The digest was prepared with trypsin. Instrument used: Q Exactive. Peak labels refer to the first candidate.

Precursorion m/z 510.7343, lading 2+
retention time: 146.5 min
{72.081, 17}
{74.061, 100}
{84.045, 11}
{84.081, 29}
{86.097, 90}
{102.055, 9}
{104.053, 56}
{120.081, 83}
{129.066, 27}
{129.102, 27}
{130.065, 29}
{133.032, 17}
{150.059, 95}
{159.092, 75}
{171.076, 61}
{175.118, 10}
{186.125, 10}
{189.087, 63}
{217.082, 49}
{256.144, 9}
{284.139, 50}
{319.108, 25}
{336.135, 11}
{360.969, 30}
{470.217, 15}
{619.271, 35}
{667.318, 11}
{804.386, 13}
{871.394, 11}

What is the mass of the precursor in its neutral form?
1019.454 Da; that is (m/z − 1.00728) times 2.

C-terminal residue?
M (methionine).

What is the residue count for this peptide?
Peptide length = 8 residues.

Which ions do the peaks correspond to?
[(150.059, "y1"), (336.135, "y2"), (619.271, "y4"), (804.386, "y6"), (217.082, "b2"), (667.318, "b6-H2O"), (74.061, "a1"), (189.087, "a2"), (186.125, "GK internal"), (256.144, "PW-CO internal"), (284.139, "PW internal"), (470.217, "PWW internal"), (84.081, "imm K-NH3"), (104.053, "imm M"), (159.092, "imm W")]

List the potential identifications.
TDGKPWWM [near certain, 99%]

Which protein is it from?
plastoquinol--plastocyanin reductase (THAPSDRAFT_270229, B8BVG6, Thalassiosira pseudonana), residues 205 to 212.

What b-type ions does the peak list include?
b2.

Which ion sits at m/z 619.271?
At m/z 619.271: y4, corresponding to the last 4 residues (PWWM), charge 1+.